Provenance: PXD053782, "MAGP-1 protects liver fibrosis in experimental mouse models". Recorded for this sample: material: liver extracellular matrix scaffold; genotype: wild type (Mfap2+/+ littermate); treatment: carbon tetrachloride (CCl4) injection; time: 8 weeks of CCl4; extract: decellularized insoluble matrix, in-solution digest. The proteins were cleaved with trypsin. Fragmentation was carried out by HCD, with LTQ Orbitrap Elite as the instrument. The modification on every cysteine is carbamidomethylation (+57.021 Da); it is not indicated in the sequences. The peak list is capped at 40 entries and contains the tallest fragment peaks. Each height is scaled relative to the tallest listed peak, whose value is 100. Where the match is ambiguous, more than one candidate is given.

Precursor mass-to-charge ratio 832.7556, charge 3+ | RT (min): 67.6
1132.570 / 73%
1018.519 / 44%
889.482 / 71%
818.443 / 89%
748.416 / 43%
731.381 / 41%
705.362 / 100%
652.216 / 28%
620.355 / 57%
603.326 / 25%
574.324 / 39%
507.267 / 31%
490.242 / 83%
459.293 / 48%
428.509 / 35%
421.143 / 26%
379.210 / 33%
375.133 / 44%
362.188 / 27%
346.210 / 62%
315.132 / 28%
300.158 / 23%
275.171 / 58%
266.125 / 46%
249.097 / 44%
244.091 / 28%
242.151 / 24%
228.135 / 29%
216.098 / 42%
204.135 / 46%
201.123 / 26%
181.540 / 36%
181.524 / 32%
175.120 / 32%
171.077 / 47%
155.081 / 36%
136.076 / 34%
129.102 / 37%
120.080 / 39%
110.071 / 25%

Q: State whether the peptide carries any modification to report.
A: No.

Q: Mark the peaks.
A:
110.071,imm(H)
129.102,y1-H2O
204.135,y2
216.098,internal QS
228.135,internal NL
242.151,internal LQ
249.097,b2-NH3
266.125,b2
275.171,y3
300.158,internal DLA
315.132,internal NEA
346.210,y4
362.188,b3-NH3
379.210,b3
459.293,y5
490.242,b4-NH3
507.267,b4
574.324,y6
603.326,b5-NH3
620.355,b5
705.362,y7
731.381,b6-NH3
748.416,b6
818.443,y8
889.482,y9
1018.519,y10
1132.570,y11

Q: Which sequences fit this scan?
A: QHLQIQSSQSNLNEAIMDLAAGK (confidence 0.99)

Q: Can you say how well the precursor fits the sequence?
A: Theoretical m/z 832.7552; mass error +0.5 ppm.

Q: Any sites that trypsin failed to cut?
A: No missed sites.

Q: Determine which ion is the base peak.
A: The annotation at m/z 705.362 is y7, which stands for the last 7 residues (MDLAAGK), charge 1+.

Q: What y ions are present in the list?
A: y2, y3, y4, y5, y6, y7, y8, y9, y10 and y11.